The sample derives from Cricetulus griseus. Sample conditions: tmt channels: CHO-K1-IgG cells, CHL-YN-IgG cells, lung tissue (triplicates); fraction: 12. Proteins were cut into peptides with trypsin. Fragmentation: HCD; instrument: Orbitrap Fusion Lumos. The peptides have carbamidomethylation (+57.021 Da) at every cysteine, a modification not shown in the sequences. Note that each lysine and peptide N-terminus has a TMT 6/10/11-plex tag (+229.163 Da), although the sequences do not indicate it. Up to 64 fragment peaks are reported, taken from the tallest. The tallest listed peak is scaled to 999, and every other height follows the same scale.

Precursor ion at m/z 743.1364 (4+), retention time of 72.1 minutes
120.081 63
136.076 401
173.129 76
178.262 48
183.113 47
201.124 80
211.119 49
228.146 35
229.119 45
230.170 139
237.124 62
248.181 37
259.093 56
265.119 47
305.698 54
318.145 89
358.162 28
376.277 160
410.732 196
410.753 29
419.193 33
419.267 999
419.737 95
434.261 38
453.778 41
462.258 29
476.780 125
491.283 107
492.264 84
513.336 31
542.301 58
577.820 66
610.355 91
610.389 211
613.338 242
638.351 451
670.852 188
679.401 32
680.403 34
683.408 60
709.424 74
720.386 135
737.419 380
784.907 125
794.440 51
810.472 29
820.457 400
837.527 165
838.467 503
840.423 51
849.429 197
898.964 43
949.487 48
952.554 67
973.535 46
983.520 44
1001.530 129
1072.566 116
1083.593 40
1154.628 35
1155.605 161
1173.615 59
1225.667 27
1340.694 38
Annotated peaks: 376.277 -> y1 +K | 513.336 -> y2 +H | 610.389 -> y3 +P | 305.698 -> y3^2 | 837.527 -> y5 +AR | 419.267 -> y5^2 | 952.554 -> y6 +N[Deamidated] | 476.780 -> y6^2 | 1083.593 -> y7 +M | 542.301 -> y7^2 | 1154.628 -> y8 +A | 577.820 -> y8^2 | 1225.667 -> y9 +A | 613.338 -> y9^2 | 1340.694 -> y10 +D | 670.852 -> y10^2 | 720.386 -> y11^2 +V | 784.907 -> y12^2 +E | 849.429 -> y13^2 +E | 898.964 -> y14^2 +V | 949.487 -> y15^2 +T | 434.261 -> b2 +GF | 491.283 -> b3 +G | 638.351 -> b4 +F | 737.419 -> b5 +V | 838.467 -> b6 +T | 1001.530 -> b7 +Y | 1072.566 -> b8 +A | 1173.615 -> b9 +T | 410.753 -> y5-NH3^2 | 840.423 -> y13-H2O^2 | 820.457 -> b6-H2O | 983.520 -> b7-H2O | 1155.605 -> b9-H2O | 610.355 -> a4 | 709.424 -> a5 | 810.472 -> a6 | 973.535 -> a7 | 173.129 -> int. VT-CO | 183.113 -> int. VT-H2O | 201.124 -> int. VT | 228.146 -> int. AR | 229.119 -> int. VE | 237.124 -> int. TY-CO | 259.093 -> int. EE | 265.119 -> int. TY | 358.162 -> int. VEE | 462.258 -> int. ARPH | 120.081 -> Imm-F | 136.076 -> Imm-Y | 230.170 -> cleaved tag
Assignment: GFGFVTYATVEEVDAAMN[Deamidated]ARPHK
Posterior probability: 99%
Modified residues: deamidation on N18; Theoretical neutral mass: 2968.5159 Da; Intensity explained: 89%; Bond coverage: 20 of 22; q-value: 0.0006